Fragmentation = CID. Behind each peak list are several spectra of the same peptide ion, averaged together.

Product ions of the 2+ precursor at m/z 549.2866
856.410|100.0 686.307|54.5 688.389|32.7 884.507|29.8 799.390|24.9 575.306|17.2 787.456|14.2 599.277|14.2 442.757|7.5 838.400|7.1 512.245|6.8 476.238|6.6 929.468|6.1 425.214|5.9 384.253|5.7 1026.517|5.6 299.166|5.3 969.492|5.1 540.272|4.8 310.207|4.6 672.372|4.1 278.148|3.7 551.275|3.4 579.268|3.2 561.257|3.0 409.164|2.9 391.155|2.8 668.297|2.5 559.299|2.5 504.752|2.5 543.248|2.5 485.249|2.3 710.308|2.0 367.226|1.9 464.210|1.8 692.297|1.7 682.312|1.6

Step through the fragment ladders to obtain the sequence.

Precursor neutral mass is 1096.559 Da (m/z 549.2866, charge state 2+).

y series, read from the C-terminus, beginning at water plus a proton (19.018):
y2 278.148: +259.130 = a gap that could be C + R, or K + M
y3 425.214: +147.066 = F
y4 512.245: +87.031 = S
y5 599.277: +87.032 = S
y6 686.307: +87.030 = S
y7 799.390: +113.083 = L/I
y8 856.410: +57.020 = G
y9 969.492: +113.082 = L/I
y10 1026.517: +57.025 = G
Intact peptide (MH+) less the final y ion: 71.05 = A

Combined: AGLGLSSSF[259.130]. These steps give only the mass of each gap. Read L as L or I.

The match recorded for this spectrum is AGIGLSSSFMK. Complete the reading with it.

- MK: calculated 259.135, observed 259.130
Its calculated mass is 1096.559 Da, and the precursor gives 1096.559.

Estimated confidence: 99%
Identified fragments: y2 +MK at 278.148 | y3 +F at 425.214 | y4 +S at 512.245 | y5 +S at 599.277 | y6 +S at 686.307 | y7 +L at 799.390 | y8 +G at 856.410 | y9 +I at 969.492 | y9^2 at 485.249 | y10 +G at 1026.517 | b4 at 299.166 | y6-18 at 668.297 | y8-18 at 838.400 | y10-18^2 at 504.752 | prec-18^2 at 540.272 | internal SSSF at 409.164